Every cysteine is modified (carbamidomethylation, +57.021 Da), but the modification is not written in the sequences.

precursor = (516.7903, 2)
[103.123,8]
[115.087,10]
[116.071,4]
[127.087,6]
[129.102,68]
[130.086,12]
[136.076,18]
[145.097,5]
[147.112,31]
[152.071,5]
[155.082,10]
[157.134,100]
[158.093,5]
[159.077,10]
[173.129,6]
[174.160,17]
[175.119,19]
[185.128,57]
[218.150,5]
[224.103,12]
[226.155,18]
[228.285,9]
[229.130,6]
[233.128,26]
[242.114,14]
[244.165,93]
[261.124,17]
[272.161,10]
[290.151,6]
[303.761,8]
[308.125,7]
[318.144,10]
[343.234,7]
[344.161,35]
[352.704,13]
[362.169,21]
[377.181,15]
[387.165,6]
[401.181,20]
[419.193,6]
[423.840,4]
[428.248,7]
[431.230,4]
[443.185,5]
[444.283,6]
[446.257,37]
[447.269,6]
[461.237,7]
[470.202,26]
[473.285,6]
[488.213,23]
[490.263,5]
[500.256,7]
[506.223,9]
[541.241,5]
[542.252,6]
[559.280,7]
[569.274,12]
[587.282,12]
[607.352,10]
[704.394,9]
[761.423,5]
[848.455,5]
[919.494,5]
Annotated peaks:
m/z 129.102: y1-H2O
m/z 130.086: y1-NH3
m/z 136.076: Y immonium
m/z 147.112: y1
m/z 157.134: a2
m/z 185.128: b2
m/z 224.103: internal SGP-H2O
m/z 226.155: y2-H2O
m/z 242.114: internal SGP
m/z 244.165: y2
m/z 272.161: b3
m/z 318.144: internal GPY
m/z 343.234: y3
m/z 344.161: internal PYT-H2O
m/z 352.704: y6 2+
m/z 362.169: internal PYT
m/z 419.193: internal GPYT
m/z 444.283: y4
m/z 461.237: internal PYTV
m/z 607.352: y5
m/z 704.394: y6
m/z 761.423: y7
m/z 848.455: y8
m/z 919.494: y9
Proposed peptide: LASGPYTVPK
Confidence: 99%
Modifications: none
Molecular formula: C48H77N11O14
Precursor error: +0.9 ppm
Explained intensity: 58%
Protein's organism: Drosophila melanogaster

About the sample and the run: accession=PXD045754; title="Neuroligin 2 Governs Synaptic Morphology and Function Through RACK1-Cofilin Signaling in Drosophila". Organism(s): Drosophila melanogaster. Recorded for this sample: extract: affinity pull-down. Protease for the digest: trypsin. Instrument used: Q Exactive. Fragmentation used: HCD.